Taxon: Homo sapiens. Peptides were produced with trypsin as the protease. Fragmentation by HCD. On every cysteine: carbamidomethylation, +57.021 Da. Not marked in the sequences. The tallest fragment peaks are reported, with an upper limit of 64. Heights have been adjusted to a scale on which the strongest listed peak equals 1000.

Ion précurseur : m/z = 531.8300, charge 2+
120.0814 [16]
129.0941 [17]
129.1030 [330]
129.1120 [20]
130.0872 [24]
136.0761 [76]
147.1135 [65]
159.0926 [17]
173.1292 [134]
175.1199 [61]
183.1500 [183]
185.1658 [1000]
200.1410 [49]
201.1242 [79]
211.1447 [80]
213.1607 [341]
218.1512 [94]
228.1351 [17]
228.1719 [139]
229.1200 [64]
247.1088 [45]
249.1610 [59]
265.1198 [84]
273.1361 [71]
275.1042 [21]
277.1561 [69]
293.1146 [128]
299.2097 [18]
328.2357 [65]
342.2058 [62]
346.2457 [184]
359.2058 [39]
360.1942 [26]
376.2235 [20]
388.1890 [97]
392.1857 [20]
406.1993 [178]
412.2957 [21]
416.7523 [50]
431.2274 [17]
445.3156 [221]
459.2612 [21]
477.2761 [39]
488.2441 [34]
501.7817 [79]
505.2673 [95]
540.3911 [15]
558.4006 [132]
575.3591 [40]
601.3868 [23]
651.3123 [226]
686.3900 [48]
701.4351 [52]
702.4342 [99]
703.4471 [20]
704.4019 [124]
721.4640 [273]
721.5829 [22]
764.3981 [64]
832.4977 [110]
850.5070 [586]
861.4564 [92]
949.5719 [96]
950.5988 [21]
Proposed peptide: LVEYIVKAK
Confidence in the match: high
Modifications: none
Precursor error: -2.9 ppm
Protein: PWWP domain-containing DNA repair factor 3A (PWWP3A, Q2TAK8)
Protein positions: 575-583
Taxon: Homo sapiens
Precursor neutral mass: 1061.645 Da
Order not fixed by the main ion series: none
Explained peaks:
147.1135: y1
218.1512: y2
346.2457: y3
445.3156: y4
558.4006: y5
721.4640: y6
850.5070: y7
949.5719: y8
213.1607: b2
342.2058: b3
505.2673: b4
129.1030: y1-H2O
130.0872: y1-NH3
200.1410: y2-H2O
201.1242: y2-NH3
328.2357: y3-H2O
832.4977: y7-H2O
416.7523: y7-H2O²⁺
185.1658: a2
477.2761: a4
228.1719: internal VK
229.1200: internal VE
249.1610: internal YI-CO
265.1198: internal EY-CO
275.1042: internal EY-H2O
277.1561: internal YI
293.1146: internal EY
299.2097: internal VKA
376.2235: internal YIV
388.1890: internal EYI-H2O
392.1857: internal VEY
406.1993: internal EYI
412.2957: internal IVKA
136.0761: imm Y